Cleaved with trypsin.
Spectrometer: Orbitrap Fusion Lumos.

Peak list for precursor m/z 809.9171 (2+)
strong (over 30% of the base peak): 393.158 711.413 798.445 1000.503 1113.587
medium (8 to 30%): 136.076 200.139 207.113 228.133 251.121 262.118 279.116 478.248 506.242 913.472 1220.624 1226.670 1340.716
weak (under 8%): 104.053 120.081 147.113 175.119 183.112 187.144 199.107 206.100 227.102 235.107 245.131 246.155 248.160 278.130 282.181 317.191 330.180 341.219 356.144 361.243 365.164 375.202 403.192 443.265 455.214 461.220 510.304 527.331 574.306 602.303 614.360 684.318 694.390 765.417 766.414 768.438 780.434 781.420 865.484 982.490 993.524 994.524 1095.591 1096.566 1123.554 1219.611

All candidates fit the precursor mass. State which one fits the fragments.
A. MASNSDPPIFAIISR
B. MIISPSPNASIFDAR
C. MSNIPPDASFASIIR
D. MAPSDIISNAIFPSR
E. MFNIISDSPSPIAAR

Answer: E

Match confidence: 99%
Marked peaks: 175.119 = y1 | 246.155 = y2 | 317.191 = y3 | 527.331 = y5 | 614.360 = y6 | 711.413 = y7 | 798.445 = y8 | 913.472 = y9 | 1000.503 = y10 | 1113.587 = y11 | 1226.670 = y12 | 1340.716 = y13 | 279.116 = b2 | 393.158 = b3 | 506.242 = b4 | 510.304 = y5-NH3 | 694.390 = y7-NH3 | 780.434 = y8-H2O | 781.420 = y8-NH3 | 982.490 = y10-H2O | 1096.566 = y11-NH3 | 602.303 = b5-NH3 | 251.121 = a2 | 365.164 = a3 | 478.248 = a4 | 200.139 = int(NI-CO) | 228.133 = int(NI) | 262.118 = int(FN) | 282.181 = int(PIA) | 341.219 = int(NII) | 375.202 = int(FNI) | 104.053 = Imm-M | 120.081 = Imm-F